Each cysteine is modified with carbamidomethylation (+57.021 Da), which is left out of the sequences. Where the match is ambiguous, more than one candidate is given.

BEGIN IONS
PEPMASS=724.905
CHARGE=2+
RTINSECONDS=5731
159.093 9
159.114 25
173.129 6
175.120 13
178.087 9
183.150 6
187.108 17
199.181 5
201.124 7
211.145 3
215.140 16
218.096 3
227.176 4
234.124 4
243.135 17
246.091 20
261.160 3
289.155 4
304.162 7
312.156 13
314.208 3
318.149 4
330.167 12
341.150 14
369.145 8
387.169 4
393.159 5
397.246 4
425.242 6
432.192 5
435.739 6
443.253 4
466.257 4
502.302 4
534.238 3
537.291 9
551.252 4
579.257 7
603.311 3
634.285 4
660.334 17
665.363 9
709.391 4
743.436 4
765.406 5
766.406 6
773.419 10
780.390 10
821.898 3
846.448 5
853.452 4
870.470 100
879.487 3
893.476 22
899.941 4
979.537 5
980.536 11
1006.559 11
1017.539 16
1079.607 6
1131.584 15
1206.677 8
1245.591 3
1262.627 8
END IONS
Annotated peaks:
- 502.30: y4
- 665.36: y5 +Y
- 780.39: y6 +D
- 893.48: y7 +L
- 1006.56: y8 +I
- 1206.68: y10 +SL
- 243.14: b2 +LE
- 330.17: b3 +S
- 443.25: b4 +L
- 312.16: b3-H2O
- 425.24: b4-H2O
- 215.14: a2
- 314.21: internal SLI
Putative peptide: LESLILDYNQIK, probability 0.99
Mods: none; Monoisotopic mass: 1447.7922 Da; Cleavages seen: 7 of 11; From protein: Uncharacterized protein (A0A8R2DKY0); Position in protein: 758-769; Protein's organism: Bombyx mori

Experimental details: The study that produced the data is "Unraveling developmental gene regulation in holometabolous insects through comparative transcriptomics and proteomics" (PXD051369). In terms of species, the sample is from Bombyx mori. Conditions of this sample: material: whole animal; time: pupa, day 3 post-pupation; stage: pupa. Digestion protease: trypsin. Setup: Orbitrap Exploris 480, HCD.